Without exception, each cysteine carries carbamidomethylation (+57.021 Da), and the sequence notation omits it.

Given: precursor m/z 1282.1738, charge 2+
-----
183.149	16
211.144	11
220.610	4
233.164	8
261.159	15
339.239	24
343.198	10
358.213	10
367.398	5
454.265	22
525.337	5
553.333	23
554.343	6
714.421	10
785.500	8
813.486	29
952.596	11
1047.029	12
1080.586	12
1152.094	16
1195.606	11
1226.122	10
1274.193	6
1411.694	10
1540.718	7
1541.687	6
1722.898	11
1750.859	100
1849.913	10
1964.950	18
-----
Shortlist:
  IFPIKDVPLETDDLTTWLYQR, very strong, 99%
Modifications: none
Formula: C120H183N27O35
Calculated mass: 2562.3370 Da
Cleavages seen: 10 of 20
Protein's organism: Homo sapiens
What each peak is:
183.149	int. PI-CO
211.144	int. PI
233.164	a2
261.159	b2
339.239	int. PIK
343.198	int. KDV
358.213	b3
454.265	int. PIKD
553.333	int. PIKDV
714.421	b6
813.486	b7
1047.029	y17++
1080.586	y8
1152.094	y19++
1195.606	y9
1411.694	y11
1540.718	y12
1750.859	y14
1849.913	y15
1964.950	y16

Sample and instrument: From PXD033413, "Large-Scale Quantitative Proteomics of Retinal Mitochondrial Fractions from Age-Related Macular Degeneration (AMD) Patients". Taxonomy: Homo sapiens. Proteins were subjected to digestion with trypsin. MS/MS acquired on Orbitrap Fusion Lumos.